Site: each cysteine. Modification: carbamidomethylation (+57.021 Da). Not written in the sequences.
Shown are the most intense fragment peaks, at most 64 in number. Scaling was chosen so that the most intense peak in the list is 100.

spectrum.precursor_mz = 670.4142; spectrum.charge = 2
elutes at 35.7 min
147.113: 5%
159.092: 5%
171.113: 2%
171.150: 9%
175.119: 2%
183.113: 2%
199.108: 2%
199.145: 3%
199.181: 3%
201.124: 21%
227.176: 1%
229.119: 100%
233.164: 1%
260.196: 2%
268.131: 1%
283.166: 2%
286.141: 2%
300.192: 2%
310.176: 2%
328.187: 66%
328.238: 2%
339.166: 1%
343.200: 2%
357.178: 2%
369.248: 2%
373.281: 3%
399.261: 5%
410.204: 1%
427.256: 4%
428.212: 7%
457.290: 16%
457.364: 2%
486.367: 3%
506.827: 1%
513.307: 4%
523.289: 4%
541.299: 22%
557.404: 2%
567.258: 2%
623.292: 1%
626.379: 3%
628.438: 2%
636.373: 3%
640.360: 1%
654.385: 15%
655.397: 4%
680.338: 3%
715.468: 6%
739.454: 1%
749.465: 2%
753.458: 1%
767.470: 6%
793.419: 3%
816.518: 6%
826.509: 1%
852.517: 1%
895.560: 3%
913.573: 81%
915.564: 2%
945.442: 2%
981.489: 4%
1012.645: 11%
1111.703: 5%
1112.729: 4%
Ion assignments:
ion	m/z
y1	147.11
internal PT-CO	171.11
internal VV-CO	171.15
internal PT	199.11
internal VV	199.15
internal LI-CO	199.18
a2	201.12
internal LI	227.18
b2	229.12
y2	260.20
internal PTS-H2O	268.13
internal PTS	286.14
a3	300.19
b3-H2O	310.18
b3	328.19
internal SAAL	343.20
internal PTSA	357.18
internal AALI	369.25
y3	373.28
a4	399.26
b4	427.26
internal PTSAA	428.21
y9++	457.29
y4	486.37
y10++	506.83
internal PTSAAL	541.30
y5	557.40
y6	628.44
y7	715.47
y8	816.52
y9-H2O	895.56
y9	913.57
y10	1012.65
y11	1111.70
Ranking: {"VEVVPTSAALILK": 0.99}
Modifications: none; Chemical formula: C62H110N14O18; Monoisotopic mass: 1338.8123 Da; Precursor mass error: +1.2 ppm; Explained intensity: 83%; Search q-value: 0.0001; Order not fixed by the main ion series: V1-E2

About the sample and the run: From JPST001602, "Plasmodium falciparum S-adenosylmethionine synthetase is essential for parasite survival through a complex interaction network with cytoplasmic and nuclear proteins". Experimental condition: organism: Plasmodium falciparum; strain: NF54; extract: streptavidin pull-down of biotinylated proteins; method: nanoLC-MS/MS Orbitrap Exploris 480 DDA positive mode. Proteins were cut into peptides with trypsin. The fragmentation method was HCD.